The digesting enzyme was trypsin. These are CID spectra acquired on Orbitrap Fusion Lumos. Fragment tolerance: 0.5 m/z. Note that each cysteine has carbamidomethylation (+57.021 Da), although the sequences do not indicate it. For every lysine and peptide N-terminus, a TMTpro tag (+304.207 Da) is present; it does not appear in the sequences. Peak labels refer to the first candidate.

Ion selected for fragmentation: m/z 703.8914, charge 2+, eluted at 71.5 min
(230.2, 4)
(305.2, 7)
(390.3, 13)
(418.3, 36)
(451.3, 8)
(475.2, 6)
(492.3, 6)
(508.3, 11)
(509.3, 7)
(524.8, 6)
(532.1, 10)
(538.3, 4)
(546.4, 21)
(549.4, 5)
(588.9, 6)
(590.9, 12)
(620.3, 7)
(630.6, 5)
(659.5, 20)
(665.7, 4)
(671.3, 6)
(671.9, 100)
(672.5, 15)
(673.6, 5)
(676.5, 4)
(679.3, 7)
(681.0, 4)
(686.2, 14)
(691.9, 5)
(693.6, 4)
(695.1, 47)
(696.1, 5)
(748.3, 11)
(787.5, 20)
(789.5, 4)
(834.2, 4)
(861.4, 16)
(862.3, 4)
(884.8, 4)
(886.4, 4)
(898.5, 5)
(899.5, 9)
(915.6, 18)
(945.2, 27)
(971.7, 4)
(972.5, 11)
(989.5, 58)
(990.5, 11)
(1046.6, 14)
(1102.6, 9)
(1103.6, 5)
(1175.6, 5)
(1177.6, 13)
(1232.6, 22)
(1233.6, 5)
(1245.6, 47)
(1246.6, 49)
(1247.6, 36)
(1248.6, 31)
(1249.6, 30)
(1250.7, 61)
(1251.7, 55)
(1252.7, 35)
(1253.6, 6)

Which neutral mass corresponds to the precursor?
1405.768 Da, calculated as (m/z − 1.00728) × 2.

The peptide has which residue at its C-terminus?
R = arginine.

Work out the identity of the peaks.
m/z 390.3: a(1)+
m/z 418.3: b(1)+
m/z 475.2: y(4)-NH3+
m/z 492.3: y(4)+
m/z 546.4: b(2)+
m/z 620.3: y(5)+
m/z 659.5: b(3)+
m/z 695.1: p-H2O++
m/z 748.3: y(6)+
m/z 787.5: b(4)+
m/z 861.4: y(7)+
m/z 862.3: y(7)+ isotope
m/z 898.5: b(5)-NH3+
m/z 915.6: b(5)+
m/z 972.5: y(8)-NH3+
m/z 989.5: y(8)+
m/z 990.5: y(8)+ isotope
m/z 1046.6: b(6)+
m/z 1232.6: b(8)+
m/z 1233.6: b(8)+ isotope

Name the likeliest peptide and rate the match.
IQLQQMGER
Certainty: high, 99%

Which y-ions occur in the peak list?
y4, y5, y6, y7 and y8.

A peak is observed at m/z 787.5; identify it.
Ion b(4)+ is the peak at m/z 787.5: the first 4 residues (IQLQ), charge 1+.

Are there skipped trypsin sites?
No missed cleavages.

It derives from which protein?
Spectrin repeat containing nuclear envelope protein 1 (Syne1, A0ABK0LEP2), residues 7837 to 7845 (other genes whose proteins hold it: 1).